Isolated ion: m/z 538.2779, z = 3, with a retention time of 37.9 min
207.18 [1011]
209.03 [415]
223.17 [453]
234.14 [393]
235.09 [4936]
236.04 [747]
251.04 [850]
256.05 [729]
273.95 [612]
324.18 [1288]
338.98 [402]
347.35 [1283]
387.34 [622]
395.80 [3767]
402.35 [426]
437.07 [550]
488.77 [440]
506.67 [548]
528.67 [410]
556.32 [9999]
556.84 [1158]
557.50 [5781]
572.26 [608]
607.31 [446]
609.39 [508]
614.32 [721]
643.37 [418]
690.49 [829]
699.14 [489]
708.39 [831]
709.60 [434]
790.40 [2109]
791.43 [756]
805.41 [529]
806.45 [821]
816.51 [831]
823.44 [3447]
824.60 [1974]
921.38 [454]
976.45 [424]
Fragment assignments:
  402.35 y(3) +NLR
  556.32 y(5) +PG
  347.35 y(6)++ +H
  790.40 y(7) +P
  395.80 y(7)++
  976.45 y(9) +AD
  488.77 y(9)++
  699.14 y(13)++
  708.39 b(7)
  823.44 b(8) +D
  256.05 b(3)-H2O
  805.41 b(8)-H2O
  609.39 a(6)
  791.43 y(7) M+1
  824.60 b(8) M+1
Rank 1: DTGILHADPHPGNLR
How sure: 99%
Runners-up: -
Calculated monoisotopic mass: 1611.8118 Da | Error: +0.1 ppm | Observed mass: 1611.812 Da | Residues whose order the peaks leave open: D1-T2, G3-H6, P11-G12, N13-R15

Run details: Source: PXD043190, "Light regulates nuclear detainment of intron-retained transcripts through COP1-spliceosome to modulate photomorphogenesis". In terms of species, the sample is from Arabidopsis thaliana. The sample: genotype: DCS6 overexpression (YFP tag); treatment: immunoprecipitation bait DCS6 (YFP tag). The proteins were cleaved with trypsin. The instrument in this experiment was Orbitrap Fusion; ions were fragmented by HCD. The fragment scans are low resolution (about ±0.5 m/z).